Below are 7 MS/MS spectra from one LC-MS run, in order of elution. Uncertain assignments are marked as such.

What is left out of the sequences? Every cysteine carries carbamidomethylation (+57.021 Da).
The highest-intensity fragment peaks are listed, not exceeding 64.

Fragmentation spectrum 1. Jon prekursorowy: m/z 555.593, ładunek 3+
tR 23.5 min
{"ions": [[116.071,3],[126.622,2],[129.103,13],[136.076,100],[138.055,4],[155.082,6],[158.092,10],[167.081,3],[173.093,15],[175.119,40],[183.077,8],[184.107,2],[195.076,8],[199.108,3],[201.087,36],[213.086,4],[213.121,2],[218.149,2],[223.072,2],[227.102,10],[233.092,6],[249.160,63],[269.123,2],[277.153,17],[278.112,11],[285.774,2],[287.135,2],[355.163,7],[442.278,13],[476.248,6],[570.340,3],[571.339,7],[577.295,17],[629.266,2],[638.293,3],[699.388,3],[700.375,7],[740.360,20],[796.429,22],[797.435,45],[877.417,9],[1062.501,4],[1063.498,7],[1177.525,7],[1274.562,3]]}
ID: IYNPN(+0.98)GQHYTSVDR
Conf.: 0.95
Runners-up: none found
Labelled peaks: 136.08 imm Y; 249.16 a_2; 175.12 y_1; 740.36 y_6; 577.30 y_5; 277.15 b_2; 278.11 internal-YN; 158.09 y_1-NH3; 877.42 y_7; 1177.53 y_10; 476.25 y_4; 1062.50 y_9; 213.09 internal-PN(+0.98)

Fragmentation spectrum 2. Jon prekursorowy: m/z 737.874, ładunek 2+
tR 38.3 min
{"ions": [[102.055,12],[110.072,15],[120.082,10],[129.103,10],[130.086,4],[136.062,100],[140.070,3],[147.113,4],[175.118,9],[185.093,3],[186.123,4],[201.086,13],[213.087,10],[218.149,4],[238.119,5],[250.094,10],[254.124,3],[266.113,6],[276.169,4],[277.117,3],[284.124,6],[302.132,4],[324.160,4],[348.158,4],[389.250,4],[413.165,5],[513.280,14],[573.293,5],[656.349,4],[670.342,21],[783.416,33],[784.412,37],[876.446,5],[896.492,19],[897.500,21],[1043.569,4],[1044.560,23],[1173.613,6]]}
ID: ETAEFIGAHELTR selected as M+1
Conf.: 0.99
Runners-up: none found
Labelled peaks: 783.42 y_7; 897.50 y_8 M+1; 896.49 y_8; 110.07 imm H; 513.28 y_9-H2O^2+; 102.06 a_1; 120.08 imm F; 213.09 b_2-H2O; 175.12 y_1; 284.12 b_3-H2O; 413.17 b_4-H2O; 389.25 y_3; 302.13 b_3; 1043.57 y_9; 276.17 y_2; 348.16 internal-AEF

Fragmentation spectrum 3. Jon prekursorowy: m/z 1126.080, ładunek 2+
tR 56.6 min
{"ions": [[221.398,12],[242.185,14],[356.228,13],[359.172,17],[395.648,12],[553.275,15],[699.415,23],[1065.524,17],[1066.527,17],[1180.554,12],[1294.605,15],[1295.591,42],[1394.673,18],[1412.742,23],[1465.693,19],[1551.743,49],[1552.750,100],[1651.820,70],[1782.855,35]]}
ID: LKNLMVSAVN(+0.98)DGQVVEGGYTR
Conf.: 0.80
Runners-up: LKNLMVSAVNDGQVVEGGYTR selected as M+1, probability 0.10; LKNLMVSAVNDGQ(+0.98)VVEGGYTR, probability 0.05
Labelled peaks, assuming the first: 1552.75 y_15; 1651.82 y_16; 1295.59 y_12; 1782.86 y_17; 699.42 b_6; 1465.69 y_14; 1394.67 y_13; 1066.53 y_10 M+1; 1065.52 y_10; 553.28 y_5; 242.19 b_2; 356.23 b_3; 1180.55 y_11

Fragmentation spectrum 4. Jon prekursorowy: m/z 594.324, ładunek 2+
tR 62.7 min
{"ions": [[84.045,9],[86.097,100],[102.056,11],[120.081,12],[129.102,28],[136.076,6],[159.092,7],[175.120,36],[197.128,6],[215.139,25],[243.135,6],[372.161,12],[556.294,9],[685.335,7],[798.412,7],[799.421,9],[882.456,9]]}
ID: KLM(+15.99)LEYFAR selected as M+1
Conf.: 0.99
Runners-up: none found
Labelled peaks: 86.10 imm L/I; 175.12 y_1; 215.14 internal-LE-CO; 120.08 imm F; 102.06 imm E; 556.29 y_4; 84.05 imm E-H2O; 799.42 y_6 M+1; 798.41 y_6; 685.34 y_5; 136.08 imm Y; 243.14 internal-LE

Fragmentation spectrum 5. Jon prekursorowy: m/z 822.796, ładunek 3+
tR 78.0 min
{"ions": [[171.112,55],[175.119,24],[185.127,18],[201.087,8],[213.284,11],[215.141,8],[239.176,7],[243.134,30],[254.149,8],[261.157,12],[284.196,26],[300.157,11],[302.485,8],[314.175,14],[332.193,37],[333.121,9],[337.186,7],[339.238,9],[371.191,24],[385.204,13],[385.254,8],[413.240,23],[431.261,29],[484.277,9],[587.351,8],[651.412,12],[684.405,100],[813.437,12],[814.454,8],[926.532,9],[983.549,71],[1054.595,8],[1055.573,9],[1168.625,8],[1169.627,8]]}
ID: LIGEWLLRDQAIATADSARPLR selected as M+1
Conf.: 0.60
Runners-up: another sequence or form, probability 0.40
Labelled peaks: 284.20 b_3; 175.12 y_1; 413.24 b_4; 814.45 y_7; 385.25 y_3

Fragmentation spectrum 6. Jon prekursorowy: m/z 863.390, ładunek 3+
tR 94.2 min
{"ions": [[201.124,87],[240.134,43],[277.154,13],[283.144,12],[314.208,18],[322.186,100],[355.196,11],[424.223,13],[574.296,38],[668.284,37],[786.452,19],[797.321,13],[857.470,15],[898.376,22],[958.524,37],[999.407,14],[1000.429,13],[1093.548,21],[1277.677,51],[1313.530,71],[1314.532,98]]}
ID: TVLYFYPAAM(+15.99)TPGCTTEACDFR selected as M+1
Conf.: 0.90
Runners-up: none found
Labelled peaks: 322.19 y_2; 1314.53 y_11 M+1; 201.12 b_2; 1313.53 y_11; 240.13 internal-PAA; 668.28 y_5; 898.38 y_7; 314.21 b_3; 999.41 y_8; 797.32 y_6; 424.22 internal-LYF; 277.15 internal-LY

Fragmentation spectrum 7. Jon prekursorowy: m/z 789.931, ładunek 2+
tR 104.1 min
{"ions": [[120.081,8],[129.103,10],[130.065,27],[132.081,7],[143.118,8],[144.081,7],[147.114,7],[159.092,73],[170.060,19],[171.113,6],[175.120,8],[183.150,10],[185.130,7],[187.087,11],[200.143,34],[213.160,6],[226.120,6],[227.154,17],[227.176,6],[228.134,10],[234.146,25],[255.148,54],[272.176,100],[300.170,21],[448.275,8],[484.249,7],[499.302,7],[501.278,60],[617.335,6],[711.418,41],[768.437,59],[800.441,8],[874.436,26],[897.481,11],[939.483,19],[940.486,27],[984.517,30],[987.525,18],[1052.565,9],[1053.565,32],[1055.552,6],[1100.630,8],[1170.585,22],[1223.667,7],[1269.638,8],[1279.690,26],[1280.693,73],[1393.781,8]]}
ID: WLGGLLTN(+0.98)FQTISK
Conf.: 0.50
Runners-up: WLGGLLTNFQ(+0.98)TISK, probability 0.40; another sequence or form, probability 0.10
Labelled peaks, assuming the first: 272.18 a_2; 159.09 imm W; 1279.69 y_12; 234.15 y_2; 300.17 b_2; 939.48 y_8; 129.10 y_1-H2O; 228.13 internal-LGG; 1052.57 y_9; 120.08 imm F; 448.28 y_4; 147.11 y_1

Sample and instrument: Sample organism: Microbacterium sp. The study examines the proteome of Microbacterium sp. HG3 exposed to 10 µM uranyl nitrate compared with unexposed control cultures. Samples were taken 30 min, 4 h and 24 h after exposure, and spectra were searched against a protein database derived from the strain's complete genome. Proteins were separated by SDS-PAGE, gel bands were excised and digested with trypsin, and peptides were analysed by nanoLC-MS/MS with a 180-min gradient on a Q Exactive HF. Recorded for this sample: strain: HG3. Protein cleavage by trypsin. Measured on Q Exactive HF.